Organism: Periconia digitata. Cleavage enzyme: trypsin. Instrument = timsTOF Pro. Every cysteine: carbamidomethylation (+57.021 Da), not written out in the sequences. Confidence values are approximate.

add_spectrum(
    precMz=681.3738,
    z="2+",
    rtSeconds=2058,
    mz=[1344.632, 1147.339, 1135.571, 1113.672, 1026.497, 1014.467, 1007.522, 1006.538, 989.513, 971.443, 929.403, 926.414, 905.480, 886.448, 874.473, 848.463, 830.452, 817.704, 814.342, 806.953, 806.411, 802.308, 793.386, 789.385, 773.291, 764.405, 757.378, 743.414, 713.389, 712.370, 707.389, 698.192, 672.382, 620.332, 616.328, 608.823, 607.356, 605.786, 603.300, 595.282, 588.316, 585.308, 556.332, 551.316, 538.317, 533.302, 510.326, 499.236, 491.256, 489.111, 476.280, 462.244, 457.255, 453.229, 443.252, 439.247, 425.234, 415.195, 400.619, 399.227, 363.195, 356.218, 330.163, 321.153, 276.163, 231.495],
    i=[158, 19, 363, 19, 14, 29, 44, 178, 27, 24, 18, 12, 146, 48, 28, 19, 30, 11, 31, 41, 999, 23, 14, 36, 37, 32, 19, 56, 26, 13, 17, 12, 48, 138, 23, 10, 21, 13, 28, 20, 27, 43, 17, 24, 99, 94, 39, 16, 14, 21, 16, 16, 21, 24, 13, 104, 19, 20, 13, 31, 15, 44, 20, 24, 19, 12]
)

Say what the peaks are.
276.16 y2
330.16 int(ETV)
356.22 b3
363.20 y3
476.28 y4
533.30 y5
538.32 b5-H2O
556.33 b5
603.30 y6-NH3
620.33 y6
789.39 y7-NH3
806.41 y7
905.48 y8
1006.54 y9
1135.57 y10

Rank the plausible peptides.
1) LLETVWSGLSTR (prob. 0.99)

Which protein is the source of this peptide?
Protein kinase domain-containing protein (PDIGIT_LOCUS210, A0A9W4U0X3), residues 59 to 70.

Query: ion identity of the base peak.
Peak m/z 806.411 -> y7: the last 7 residues (WSGLSTR), charge 1+.

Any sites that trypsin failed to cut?
None were missed.

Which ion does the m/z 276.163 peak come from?
m/z 276.163 corresponds to y2, i.e. the last 2 residues (TR), charge 1+.